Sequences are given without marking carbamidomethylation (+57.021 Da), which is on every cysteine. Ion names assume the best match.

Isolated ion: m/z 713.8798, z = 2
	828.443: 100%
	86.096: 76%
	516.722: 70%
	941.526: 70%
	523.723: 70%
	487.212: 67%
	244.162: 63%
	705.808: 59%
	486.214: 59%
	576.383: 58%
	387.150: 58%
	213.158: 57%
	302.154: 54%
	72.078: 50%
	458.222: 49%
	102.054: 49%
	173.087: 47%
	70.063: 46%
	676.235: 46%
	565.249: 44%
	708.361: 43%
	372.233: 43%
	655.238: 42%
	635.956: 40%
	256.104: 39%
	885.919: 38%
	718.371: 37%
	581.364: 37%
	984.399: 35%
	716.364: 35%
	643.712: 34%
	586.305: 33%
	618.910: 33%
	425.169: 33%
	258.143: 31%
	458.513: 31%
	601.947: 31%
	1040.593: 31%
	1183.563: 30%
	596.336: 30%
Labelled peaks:
ion	m/z
y2	244.162
y5	586.305
y7	828.443
y8	941.526
y9	1040.593
b4	387.150
b5	486.214
b11	1183.563
a5	458.222
P immonium	70.063
V immonium	72.078
L/I immonium	86.096
E immonium	102.054
ID: AEGEVILEDVQPK (fairly high)
Mods: none
Monoisotopic mass: 1425.7351 Da
Share of listed intensity explained: 38%
Cleavages seen: 5 of 12
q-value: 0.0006
From protein: Coatomer subunit delta (L484_018509, W9SBM6)
Residues: 261-273
Precursor neutral mass: 1425.745 Da

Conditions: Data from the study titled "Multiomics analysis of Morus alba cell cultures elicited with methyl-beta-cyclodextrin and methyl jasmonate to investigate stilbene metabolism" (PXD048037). The biological material was derived from Morus alba. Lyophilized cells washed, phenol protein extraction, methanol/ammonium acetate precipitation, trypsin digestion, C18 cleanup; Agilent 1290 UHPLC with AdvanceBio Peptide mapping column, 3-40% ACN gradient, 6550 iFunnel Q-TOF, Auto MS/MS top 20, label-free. Sample details: material: suspension culture cells; extract: total protein, phenol extraction, tryptic digest. Protease for the digest: trypsin. MS/MS on 6550 iFunnel Q-TOF LC/MS, fragmentation by CID.